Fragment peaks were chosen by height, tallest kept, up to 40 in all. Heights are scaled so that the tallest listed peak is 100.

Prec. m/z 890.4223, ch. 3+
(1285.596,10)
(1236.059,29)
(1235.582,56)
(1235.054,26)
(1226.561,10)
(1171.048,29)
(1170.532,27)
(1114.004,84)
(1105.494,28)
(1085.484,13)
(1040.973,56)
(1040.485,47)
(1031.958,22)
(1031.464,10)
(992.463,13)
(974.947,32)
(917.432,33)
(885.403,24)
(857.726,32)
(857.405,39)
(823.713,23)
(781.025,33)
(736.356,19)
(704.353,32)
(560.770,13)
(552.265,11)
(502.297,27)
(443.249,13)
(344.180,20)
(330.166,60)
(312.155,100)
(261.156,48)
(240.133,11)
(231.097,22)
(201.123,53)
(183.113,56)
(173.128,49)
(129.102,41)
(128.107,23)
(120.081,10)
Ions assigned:
y2 +NK	261.156
y4 +LQ	502.297
y6 +SD	704.353
y9 2+ +QC[Carbamidomethyl]K	560.770
y10 +D	1235.582
y15 2+	917.432
y16 2+ +D	974.947
y17 2+ +M	1040.485
y18 2+ +F	1114.004
y19 2+ +L	1170.532
y20 2+ +E	1235.054
y20 3+	823.713
y21 2+ +T	1285.596
b2 +VT	201.123
b3 +E	330.166
b4 +L	443.249
y1-H2O	129.102
y9-NH3 2+	552.265
y17-H2O 2+	1031.464
y17-NH3 2+	1031.958
y18-NH3 2+	1105.494
y20-NH3 2+	1226.561
b2-H2O	183.113
b3-H2O	312.155
a2	173.128
internal-TE	231.097
internal-TEL	344.180
immonium F	120.081
Putative peptide: VTELFMDNKNELDQC[Carbamidomethyl]KSDLQNK
Posterior probability: 0.99
PTMs: carbamidomethylation on C15; Formula: C111H181N31O41S2; Cleavages seen: 12 of 21; From protein: Kinesin-like protein KIF11 (KIF11, P52732); Protein positions: 436-457; Species: Homo sapiens; Neutral mass: 2668.245 Da; Residues the ladder does not order: N8-L12, Q14-K16, S17-D18, L19-Q20, N21-K22

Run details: Sample organism: Homo sapiens. The sample: strain: HEK293; material: cells; extract: anti-FLAG immunoprecipitate. Proteolysis: trypsin. Precursors were fragmented using HCD.